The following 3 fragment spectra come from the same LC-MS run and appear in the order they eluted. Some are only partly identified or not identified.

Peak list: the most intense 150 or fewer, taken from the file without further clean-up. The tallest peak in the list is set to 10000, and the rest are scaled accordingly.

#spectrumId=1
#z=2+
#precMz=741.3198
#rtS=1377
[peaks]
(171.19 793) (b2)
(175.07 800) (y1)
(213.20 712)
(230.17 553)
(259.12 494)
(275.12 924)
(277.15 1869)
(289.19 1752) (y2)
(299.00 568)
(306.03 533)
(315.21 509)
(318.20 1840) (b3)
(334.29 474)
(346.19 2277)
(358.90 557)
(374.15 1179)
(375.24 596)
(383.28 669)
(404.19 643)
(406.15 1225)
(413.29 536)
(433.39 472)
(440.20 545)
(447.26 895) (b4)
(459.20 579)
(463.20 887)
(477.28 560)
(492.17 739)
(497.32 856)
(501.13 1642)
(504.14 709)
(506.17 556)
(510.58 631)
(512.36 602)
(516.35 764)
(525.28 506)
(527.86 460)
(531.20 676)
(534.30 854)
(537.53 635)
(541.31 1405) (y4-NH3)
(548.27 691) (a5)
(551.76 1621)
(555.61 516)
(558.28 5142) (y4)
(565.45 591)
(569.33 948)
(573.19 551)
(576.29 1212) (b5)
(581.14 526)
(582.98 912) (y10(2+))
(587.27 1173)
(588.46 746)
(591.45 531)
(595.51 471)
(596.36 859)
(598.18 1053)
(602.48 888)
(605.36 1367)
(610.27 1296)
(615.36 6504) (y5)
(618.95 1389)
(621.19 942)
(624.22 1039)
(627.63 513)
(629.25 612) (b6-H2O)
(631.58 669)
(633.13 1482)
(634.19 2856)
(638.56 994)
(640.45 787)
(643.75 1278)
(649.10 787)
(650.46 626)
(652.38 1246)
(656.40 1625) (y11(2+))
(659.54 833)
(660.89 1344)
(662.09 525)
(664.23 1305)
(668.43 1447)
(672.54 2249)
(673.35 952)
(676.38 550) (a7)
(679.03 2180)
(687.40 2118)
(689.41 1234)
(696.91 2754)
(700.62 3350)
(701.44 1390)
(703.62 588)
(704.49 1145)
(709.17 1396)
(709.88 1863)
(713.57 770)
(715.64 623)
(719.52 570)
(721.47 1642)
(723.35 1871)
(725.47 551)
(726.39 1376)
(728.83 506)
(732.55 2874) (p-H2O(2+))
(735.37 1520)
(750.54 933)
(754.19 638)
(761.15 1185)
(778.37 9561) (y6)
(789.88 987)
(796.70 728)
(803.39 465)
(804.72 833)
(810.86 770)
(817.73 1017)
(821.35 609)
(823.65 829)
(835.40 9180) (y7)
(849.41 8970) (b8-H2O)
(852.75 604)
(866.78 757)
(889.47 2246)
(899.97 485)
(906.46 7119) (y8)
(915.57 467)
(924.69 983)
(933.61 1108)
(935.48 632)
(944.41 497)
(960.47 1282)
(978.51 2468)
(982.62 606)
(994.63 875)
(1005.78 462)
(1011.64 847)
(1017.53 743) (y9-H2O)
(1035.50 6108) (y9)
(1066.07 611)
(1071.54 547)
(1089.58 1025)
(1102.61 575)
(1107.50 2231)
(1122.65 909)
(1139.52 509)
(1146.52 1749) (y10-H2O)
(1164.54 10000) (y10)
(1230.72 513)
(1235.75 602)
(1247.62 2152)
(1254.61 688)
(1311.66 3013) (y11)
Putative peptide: AVM(+15.99)EEAGYGPD(+57.02)NR
Reliability: tentative, 55%
Alternative assignments: AVM(+15.99)EE(+57.02)AGYGPDNR [doubtful, 10%]

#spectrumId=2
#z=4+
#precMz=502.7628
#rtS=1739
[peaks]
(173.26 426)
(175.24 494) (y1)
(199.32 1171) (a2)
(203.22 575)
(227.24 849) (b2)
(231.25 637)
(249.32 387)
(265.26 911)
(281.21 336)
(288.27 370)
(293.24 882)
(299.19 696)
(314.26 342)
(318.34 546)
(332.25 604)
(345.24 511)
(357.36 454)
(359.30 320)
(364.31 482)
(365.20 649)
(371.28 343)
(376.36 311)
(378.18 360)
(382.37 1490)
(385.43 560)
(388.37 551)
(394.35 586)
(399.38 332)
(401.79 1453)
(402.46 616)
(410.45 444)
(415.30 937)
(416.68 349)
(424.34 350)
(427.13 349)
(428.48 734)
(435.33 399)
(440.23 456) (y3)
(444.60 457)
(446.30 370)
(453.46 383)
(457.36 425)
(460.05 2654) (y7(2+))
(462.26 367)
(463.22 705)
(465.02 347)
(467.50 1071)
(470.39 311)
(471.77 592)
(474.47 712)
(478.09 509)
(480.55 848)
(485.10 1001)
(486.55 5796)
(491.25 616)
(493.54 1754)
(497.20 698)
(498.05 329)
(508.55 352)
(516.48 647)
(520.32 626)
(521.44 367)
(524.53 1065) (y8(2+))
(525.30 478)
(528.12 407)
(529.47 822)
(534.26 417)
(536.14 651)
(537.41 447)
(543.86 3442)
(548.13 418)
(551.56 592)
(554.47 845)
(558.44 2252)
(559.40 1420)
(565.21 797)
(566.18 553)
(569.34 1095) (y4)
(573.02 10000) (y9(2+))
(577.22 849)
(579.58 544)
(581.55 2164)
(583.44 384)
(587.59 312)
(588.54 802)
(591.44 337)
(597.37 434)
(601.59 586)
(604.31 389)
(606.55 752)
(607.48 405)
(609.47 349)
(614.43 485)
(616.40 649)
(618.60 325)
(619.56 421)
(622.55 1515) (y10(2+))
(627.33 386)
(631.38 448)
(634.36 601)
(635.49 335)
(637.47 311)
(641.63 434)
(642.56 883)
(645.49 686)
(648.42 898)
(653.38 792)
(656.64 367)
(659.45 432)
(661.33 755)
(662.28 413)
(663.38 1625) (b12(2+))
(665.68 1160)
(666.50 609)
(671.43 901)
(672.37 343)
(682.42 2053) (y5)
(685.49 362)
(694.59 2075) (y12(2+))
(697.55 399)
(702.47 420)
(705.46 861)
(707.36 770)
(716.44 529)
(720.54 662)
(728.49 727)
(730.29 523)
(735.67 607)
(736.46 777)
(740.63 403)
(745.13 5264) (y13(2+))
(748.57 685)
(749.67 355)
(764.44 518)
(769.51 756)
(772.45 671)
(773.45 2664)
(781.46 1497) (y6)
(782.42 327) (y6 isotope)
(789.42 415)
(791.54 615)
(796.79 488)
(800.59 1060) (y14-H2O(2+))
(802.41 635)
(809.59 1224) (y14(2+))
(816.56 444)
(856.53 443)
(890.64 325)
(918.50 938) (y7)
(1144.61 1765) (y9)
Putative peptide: LLYETGSVPEHVIEQHR with an M+1 precursor
Reliability: confident, 99%

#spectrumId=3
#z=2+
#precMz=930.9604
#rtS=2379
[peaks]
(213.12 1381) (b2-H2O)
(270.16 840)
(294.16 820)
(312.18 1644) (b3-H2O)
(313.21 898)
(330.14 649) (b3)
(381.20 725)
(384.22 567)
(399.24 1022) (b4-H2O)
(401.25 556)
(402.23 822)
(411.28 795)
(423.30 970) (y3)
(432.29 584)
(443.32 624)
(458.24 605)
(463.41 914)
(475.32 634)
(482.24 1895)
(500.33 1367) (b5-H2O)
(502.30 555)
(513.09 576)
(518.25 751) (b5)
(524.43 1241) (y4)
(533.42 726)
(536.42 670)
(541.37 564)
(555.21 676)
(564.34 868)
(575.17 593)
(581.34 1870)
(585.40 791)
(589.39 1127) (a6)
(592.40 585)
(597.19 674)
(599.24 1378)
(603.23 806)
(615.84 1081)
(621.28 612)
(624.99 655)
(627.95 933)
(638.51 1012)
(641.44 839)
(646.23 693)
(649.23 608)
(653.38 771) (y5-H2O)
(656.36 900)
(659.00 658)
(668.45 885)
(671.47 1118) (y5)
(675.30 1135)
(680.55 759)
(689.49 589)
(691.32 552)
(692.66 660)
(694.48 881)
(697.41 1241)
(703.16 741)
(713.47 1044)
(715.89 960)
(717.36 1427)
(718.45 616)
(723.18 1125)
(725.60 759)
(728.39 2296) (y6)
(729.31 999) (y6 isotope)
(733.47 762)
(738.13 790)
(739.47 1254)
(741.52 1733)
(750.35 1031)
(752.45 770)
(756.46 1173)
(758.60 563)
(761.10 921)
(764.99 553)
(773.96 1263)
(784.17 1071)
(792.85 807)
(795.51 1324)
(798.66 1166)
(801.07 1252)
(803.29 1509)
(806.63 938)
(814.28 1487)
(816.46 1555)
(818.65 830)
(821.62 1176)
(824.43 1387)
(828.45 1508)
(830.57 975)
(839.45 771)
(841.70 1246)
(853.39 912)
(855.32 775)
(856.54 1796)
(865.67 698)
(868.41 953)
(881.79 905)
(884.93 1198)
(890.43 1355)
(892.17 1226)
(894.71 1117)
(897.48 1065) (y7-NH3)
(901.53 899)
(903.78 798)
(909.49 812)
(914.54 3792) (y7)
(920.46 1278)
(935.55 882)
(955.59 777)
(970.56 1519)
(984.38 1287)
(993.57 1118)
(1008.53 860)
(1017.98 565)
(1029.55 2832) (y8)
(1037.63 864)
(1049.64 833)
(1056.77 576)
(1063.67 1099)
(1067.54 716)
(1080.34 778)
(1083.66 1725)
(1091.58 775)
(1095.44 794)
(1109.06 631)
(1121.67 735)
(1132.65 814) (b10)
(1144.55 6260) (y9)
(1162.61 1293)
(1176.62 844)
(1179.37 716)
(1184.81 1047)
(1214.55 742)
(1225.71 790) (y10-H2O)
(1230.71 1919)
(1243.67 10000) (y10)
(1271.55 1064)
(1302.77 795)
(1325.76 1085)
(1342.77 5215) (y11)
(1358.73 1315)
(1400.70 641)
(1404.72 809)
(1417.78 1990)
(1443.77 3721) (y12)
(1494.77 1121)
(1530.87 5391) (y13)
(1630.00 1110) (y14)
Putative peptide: ETVSTVVDDWGFTYLK with an M+1 precursor
Reliability: confident, 99%

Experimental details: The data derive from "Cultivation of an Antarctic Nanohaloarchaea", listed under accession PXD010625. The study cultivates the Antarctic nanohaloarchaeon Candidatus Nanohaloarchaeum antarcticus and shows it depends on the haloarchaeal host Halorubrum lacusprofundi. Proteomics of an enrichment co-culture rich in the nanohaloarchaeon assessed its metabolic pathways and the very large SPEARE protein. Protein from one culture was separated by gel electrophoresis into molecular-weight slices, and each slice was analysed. Conditions of this sample: run type: fraction series; organism: Candidatus Nanohaloarchaeum antarcticus with Halorubrum lacusprofundi (enrichment co-culture); material: cells (whole cell protein extract); extract: SDS-PAGE gel slice, in-gel trypsin digest; fraction: gel slice 52-95 kDa. Proteins were proteolysed with trypsin. The peptides were measured on Orbitrap Fusion Lumos. Low-resolution MS/MS; allow 0.5 m/z on fragment masses.